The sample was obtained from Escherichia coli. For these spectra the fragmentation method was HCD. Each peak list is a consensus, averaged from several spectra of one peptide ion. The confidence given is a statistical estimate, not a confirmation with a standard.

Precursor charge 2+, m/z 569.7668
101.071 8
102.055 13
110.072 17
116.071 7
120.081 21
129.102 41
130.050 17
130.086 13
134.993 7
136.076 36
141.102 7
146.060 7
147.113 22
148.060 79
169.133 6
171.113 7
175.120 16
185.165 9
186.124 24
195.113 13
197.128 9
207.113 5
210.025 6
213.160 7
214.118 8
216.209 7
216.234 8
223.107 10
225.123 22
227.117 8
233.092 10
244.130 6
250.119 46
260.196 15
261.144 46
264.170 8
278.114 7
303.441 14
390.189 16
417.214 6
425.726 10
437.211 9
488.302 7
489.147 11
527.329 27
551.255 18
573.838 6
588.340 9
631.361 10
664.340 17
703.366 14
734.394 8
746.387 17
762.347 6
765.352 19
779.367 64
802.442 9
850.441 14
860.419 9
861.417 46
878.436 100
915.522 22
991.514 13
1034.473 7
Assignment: NYDDE[+14.0157]DILK
Match confidence: low
Runners-up: NYDDED[+14.0157]ILK [very low]; NYDD[+14.0157]EDILK [very low]
The peaks do not settle the modification site.
Ions assigned under the best match: {"129.102": "y1-18", "130.086": "y1-17", "136.076": "imm. Y", "147.113": "y1", "250.119": "a2", "260.196": "y2", "278.114": "b2", "488.302": "y4", "631.361": "y5", "746.387": "y6", "861.417": "y7"}